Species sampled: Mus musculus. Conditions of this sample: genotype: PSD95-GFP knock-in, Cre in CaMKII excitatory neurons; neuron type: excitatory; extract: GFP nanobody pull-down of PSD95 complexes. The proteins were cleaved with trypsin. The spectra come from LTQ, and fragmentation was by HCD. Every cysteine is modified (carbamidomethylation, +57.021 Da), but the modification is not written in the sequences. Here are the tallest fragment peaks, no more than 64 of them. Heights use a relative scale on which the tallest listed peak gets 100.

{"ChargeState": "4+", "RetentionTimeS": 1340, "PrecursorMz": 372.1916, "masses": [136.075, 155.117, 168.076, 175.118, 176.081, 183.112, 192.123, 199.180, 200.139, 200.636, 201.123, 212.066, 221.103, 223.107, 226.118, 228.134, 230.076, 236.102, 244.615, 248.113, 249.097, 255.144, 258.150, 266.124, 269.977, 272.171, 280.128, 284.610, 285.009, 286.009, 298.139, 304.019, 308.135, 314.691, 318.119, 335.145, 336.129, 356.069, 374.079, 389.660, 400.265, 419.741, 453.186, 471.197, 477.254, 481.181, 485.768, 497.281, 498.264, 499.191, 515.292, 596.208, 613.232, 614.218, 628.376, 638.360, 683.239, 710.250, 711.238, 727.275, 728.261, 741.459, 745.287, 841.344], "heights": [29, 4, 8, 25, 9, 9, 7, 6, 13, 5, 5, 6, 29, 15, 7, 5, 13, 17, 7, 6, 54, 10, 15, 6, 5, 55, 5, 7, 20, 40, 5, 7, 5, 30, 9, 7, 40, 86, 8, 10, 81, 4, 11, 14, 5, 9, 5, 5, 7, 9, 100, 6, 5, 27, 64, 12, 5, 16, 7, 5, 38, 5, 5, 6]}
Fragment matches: y1 (175.118), y2 (272.171), y3 (400.265), y3²⁺ (200.636), y4 (515.292), y4²⁺ (258.150), y5 (628.376), y5²⁺ (314.691), y6 (741.459), y8²⁺ (485.768), b2 (266.124), b6 (745.287), y2-NH3 (255.144), y3-NH3²⁺ (192.123), y4-H2O (497.281), y4-NH3 (498.264), y7-NH3²⁺ (419.741), y8-NH3²⁺ (477.254), b2-H2O (248.113), b2-NH3 (249.097), b3-H2O (335.145), b3-NH3 (336.129), b3-H2O²⁺ (168.076), b4-NH3 (499.191), b5-H2O (613.232), b5-NH3 (614.218), b6-H2O (727.275), b6-NH3 (728.261), b7-NH3 (841.344), internal-NI-CO (200.139), internal-NI (228.134), internal-DN (230.076), Imm-Y (136.075)
Assignment: QHSYDNILDKPR (99%)
PTMs: none
Monoisotopic mass: 1484.7372 Da
Bonds covered: 8 of 11
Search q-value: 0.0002
From protein: Glutamate receptor ionotropic, NMDA 2A (Grin2a, P35436)
Location: 1289-1300
Precursor neutral mass: 1484.737 Da
Stretches of unproven order: Q1-H2, S3-Y4, D5-N6